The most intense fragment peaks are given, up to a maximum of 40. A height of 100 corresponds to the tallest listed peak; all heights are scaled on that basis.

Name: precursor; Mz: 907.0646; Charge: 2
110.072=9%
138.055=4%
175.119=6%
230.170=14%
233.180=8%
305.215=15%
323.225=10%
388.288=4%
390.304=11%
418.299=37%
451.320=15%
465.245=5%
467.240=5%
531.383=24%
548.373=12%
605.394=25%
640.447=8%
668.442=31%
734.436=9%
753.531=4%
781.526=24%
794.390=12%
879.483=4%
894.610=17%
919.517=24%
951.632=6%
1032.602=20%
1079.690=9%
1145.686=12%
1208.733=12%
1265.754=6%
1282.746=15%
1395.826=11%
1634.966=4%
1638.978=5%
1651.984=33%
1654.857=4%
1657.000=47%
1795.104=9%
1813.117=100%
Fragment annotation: 451.320 y1 +K[TMTpro] | 548.373 y2 +P | 605.394 y3 +G | 734.436 y4 +E | 919.517 y6 +GQ | 1032.602 y7 +L | 1145.686 y8 +L | 1282.746 y9 +H | 1395.826 y10 +L | 418.299 b1 +[TMTpro]-I | 531.383 b2 +L | 668.442 b3 +H | 781.526 b4 +L | 894.610 b5 +L | 951.632 b6 +G | 1079.690 b7 +Q | 1208.733 b8 +E | 1265.754 b9 +G | 390.304 a1 | 640.447 a3 | 753.531 a4 | 1813.117 parent | 110.072 imm(H) | 305.215 intact tag
Proposed sequence: [TMTpro]-ILHLLGQEGPK[TMTpro] (near certain)
Mods: a TMTpro tag on the N-terminus and a TMTpro tag on K11; Monoisotopic mass: 1812.1118 Da; Error: +1.5 ppm

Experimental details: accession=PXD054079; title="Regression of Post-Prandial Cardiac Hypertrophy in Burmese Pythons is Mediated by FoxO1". In terms of species, the sample is from Python bivittatus. Conditions of this sample: material: heart ventricle tissue; mixed: pooled feeding timepoints (TMT multiplex). Proteins were proteolysed with trypsin. What were the spectra measured on? Q Exactive HF-X. Peaks come from MaxQuant's processed lists, in which most multiply charged fragments are given as 1+.